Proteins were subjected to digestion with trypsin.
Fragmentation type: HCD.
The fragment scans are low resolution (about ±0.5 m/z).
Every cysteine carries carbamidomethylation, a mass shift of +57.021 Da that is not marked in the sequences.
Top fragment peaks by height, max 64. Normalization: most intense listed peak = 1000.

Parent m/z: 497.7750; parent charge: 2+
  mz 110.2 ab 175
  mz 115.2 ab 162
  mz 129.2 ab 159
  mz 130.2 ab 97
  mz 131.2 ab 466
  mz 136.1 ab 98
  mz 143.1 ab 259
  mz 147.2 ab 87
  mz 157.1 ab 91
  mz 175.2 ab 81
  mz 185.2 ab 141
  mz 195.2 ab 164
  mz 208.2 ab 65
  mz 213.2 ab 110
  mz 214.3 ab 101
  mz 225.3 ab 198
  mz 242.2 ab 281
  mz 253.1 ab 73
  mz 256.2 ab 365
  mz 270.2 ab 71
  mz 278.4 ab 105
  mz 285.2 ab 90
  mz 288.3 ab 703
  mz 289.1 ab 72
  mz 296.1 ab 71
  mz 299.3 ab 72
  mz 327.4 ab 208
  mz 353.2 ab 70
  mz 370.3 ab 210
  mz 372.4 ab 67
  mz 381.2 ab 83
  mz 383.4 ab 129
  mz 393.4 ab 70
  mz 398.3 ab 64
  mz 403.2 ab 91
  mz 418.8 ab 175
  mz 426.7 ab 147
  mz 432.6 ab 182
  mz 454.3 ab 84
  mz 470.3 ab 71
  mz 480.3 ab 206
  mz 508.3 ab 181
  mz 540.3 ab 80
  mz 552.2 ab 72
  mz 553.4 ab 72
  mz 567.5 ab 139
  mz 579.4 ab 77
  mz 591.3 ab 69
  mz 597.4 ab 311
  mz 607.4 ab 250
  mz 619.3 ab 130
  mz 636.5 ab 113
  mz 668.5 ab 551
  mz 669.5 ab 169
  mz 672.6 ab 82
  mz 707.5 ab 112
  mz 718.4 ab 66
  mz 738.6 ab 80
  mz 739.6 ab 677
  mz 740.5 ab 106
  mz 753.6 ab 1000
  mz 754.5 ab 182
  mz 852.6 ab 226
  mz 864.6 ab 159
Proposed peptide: AALAAGHDIR
Chance of being right: 99%
Runners-up: none
Modified residues: none
Precursor error: -0.1 ppm
Explained intensity: 42%
Backbone bonds with an ion: 8 of 9
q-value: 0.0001
Protein: PTS system, fructose-specific IIBC component (DR_B0073, Q9RZP7)
Residues: 27-36
Species: Deinococcus radiodurans
Neutral mass: 993.535 Da
Stretches of unproven order: none
Peak identities: 175.2 (y1), 288.3 (y2), 403.2 (y3), 540.3 (y4), 597.4 (y5), 668.5 (y6), 739.6 (y7), 852.6 (y8), 143.1 (b2), 256.2 (b3), 327.4 (b4), 398.3 (b5), 707.5 (b8), 270.2 (y2-H2O), 579.4 (y5-H2O), 115.2 (a2), 370.3 (y7²⁺ or a5), 110.2 (imm H), 669.5 (y6 isotope), 740.5 (y7 isotope)